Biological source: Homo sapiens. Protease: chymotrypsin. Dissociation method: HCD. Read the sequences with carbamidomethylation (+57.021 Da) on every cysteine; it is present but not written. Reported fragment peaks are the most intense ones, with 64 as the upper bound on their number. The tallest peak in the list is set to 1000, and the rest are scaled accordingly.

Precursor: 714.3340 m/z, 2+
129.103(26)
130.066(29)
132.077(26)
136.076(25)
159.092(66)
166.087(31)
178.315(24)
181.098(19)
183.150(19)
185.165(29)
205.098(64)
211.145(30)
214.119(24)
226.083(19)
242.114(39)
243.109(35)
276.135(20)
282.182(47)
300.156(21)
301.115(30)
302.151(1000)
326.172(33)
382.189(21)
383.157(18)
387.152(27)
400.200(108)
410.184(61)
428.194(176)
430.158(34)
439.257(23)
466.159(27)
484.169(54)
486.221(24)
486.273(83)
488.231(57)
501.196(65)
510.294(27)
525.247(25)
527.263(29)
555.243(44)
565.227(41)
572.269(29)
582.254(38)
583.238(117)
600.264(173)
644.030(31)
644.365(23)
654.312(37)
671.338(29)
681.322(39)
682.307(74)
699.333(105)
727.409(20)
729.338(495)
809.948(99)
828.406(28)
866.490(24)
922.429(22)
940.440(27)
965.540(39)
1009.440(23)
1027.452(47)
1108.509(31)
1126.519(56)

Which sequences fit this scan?
VNGEEAVPGSWPW
Confidence: 0.99
Also possible: nothing close

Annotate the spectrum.
205.098: y1
302.151: y2
488.231: y3
729.338: y6
828.406: y7
214.119: b2
600.264: b6
699.333: b7
940.440: b10
1126.519: b11
383.157: b4-NH3
582.254: b6-H2O
583.238: b6-NH3
681.322: b7-H2O
682.307: b7-NH3
922.429: b10-H2O
1108.509: b11-H2O
572.269: a6
671.338: a7
242.114: internal-PGS
300.156: internal-EAV
301.115: internal-NGE
387.152: internal-GEEA
428.194: internal-PGSW
430.158: internal-NGEE
525.247: internal-PGSWP
159.092: imm. W

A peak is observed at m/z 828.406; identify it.
The peak at m/z 828.406 is y7: the last 7 residues (VPGSWPW), charge 1+.

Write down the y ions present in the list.
y1, y2, y3, y6 and y7.